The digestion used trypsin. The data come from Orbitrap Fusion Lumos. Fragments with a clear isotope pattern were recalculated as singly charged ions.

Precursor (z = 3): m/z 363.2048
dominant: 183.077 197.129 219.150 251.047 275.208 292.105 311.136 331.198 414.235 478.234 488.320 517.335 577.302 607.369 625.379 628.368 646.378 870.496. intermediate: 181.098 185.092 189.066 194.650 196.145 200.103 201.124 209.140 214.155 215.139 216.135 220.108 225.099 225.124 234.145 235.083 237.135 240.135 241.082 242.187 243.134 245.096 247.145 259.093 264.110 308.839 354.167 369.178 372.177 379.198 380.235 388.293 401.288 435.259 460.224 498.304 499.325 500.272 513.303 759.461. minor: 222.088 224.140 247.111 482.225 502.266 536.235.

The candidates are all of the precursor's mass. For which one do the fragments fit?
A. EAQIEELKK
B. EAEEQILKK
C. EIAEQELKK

(A)
For the b and y ions, the match counts are 7 for A, 3 for B and 5 for C.

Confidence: almost certain
Peak identities:
183.077 b2-H2O
194.650 y3++
275.208 y2
311.136 b3-H2O
354.167 int IEE-H2O
372.177 int IEE
380.235 y6++
388.293 y3
435.259 y7-H2O++
499.325 y4-H2O
500.272 int EELK
517.335 y4
628.368 y5-H2O
646.378 y5
759.461 y6
870.496 y7-NH3